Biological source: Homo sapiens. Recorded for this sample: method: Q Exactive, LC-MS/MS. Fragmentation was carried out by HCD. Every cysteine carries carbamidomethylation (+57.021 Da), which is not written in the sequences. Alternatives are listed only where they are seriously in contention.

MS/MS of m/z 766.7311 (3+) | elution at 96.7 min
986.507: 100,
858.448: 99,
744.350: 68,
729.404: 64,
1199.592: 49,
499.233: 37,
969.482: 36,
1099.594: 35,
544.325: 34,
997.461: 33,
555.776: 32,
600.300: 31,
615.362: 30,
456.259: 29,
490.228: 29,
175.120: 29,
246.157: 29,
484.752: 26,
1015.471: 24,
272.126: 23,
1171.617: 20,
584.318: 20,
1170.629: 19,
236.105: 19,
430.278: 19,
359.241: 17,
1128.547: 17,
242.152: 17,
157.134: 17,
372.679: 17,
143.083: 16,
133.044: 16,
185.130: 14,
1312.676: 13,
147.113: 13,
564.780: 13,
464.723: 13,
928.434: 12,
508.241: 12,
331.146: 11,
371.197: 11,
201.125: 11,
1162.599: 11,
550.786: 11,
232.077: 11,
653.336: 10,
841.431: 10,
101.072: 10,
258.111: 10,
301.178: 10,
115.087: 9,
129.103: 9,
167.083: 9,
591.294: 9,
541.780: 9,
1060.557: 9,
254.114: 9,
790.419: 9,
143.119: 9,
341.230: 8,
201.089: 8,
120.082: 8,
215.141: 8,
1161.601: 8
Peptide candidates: {"RIADQCPSSLAIQENANALAR": "99%"}
PTMs: only the fixed ones; Explained intensity: 81%; Bond coverage: 17 of 20; Source protein: Fructose-bisphosphate aldolase B (ALDOB, P05062); Residues: 153-173; Protein's organism: Homo sapiens
Fragment annotation:
  175.120 y1+
  246.157 y2+
  359.241 y3+
  430.278 y4+
  544.325 y5+
  615.362 y6+
  729.404 y7+
  858.448 y8+
  986.507 y9+
  1099.594 y10+
  1170.629 y11+
  341.230 b3+
  456.259 b4+
  584.318 b5+
  744.350 b6+
  372.679 b6++
  928.434 b8+
  464.723 b8++
  1015.471 b9+
  508.241 b9++
  1128.547 b10+
  564.780 b10++
  1199.592 b11+
  600.300 b11++
  1312.676 b12+
  969.482 y9-NH3+
  484.752 y9-H2O++
  997.461 b9-H2O+
  499.233 b9-H2O++
  555.776 b10-H2O++
  591.294 b11-H2O++
  157.134 internal IA-CO
  185.130 internal IA
  201.125 internal SL
  242.152 internal IQ
  254.114 internal PSS-H2O
  258.111 internal QE
  272.126 internal PSS
  371.197 internal IQE
  101.072 immonium Q
  133.044 immonium C(cam)